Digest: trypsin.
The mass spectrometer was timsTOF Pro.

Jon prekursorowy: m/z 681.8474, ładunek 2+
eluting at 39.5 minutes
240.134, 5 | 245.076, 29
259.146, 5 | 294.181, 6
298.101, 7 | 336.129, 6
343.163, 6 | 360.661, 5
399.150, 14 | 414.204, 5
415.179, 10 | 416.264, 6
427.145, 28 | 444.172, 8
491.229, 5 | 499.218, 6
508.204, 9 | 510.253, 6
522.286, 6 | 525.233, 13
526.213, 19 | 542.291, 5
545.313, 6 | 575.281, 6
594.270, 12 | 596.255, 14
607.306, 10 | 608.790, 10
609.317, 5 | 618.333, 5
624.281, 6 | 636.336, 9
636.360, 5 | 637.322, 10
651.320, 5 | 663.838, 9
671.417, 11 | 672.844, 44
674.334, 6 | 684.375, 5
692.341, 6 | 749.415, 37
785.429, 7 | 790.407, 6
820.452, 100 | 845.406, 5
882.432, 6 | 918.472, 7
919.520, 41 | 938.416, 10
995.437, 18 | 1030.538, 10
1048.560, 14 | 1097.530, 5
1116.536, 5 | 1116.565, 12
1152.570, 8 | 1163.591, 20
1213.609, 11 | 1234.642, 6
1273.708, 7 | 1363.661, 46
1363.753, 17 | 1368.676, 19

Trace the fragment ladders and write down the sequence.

The precursor sits at m/z 681.8474 with charge 2+, so the neutral mass is 1361.680 Da.

Take water plus a proton (19.018) as the start and read the y series from the C-terminus:
y2 294.181: +275.163 = a gap (could be F + K, in either order)
y4 522.286: +228.105 = a gap (could be D + L/I, or E + V, or M + P, or N + N, in either order)
y5 636.336: +114.050 = N
y6 749.415: +113.079 = L/I
y7 820.452: +71.037 = A
y8 919.520: +99.068 = V
y9 1048.560: +129.040 = E
y10 1163.591: +115.031 = D
y11 1234.642: +71.051 = A
The whole peptide (MH+) lies 128.05 above the last y ion, matching Q

Reading, N- to C-terminus: QADEVALN[gap 228.105][gap 275.163] (unresolved stretches are given as masses). Leu and Ile weigh the same, so both are written L.

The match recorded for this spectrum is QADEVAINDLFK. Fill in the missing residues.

Gap 228.105 -> DL (228.111)
Gap 275.163 -> FK (275.163)
Peptide mass: 1361.683 Da (calculated).

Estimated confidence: 0.99
Interpreted peaks:
y2: 294.181
y4: 522.286
y5: 636.336
y6: 749.415
y7: 820.452
y8: 919.520
y9: 1048.560
y10: 1163.591
y11: 1234.642
b4: 444.172
y5-18: 618.333
y9-18: 1030.538
b3-17: 298.101
b4-17: 427.145
b5-18: 525.233
b5-17: 526.213
b9-18: 938.416
precursor-18(2+): 672.844
int DE: 245.076
int ADEV: 415.179